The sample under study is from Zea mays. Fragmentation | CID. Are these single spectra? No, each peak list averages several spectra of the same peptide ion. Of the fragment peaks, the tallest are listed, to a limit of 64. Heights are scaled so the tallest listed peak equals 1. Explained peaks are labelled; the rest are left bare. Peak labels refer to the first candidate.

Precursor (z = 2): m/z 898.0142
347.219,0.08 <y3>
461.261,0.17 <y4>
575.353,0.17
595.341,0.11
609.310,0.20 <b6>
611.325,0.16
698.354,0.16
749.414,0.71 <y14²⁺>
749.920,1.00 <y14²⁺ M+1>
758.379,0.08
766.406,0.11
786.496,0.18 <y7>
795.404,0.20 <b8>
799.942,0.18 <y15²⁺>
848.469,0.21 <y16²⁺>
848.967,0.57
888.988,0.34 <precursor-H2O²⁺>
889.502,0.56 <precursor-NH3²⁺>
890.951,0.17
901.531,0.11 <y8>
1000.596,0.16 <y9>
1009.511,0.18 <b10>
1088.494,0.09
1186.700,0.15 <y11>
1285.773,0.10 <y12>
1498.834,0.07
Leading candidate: VPTPN[Deamidated]VSVVDLVINTVK (almost certain, 99%)
Elemental formula: C81H139N19O26 | Residues the ladder does not order: P4-N5, S7-V8, L11-I13, T15-K17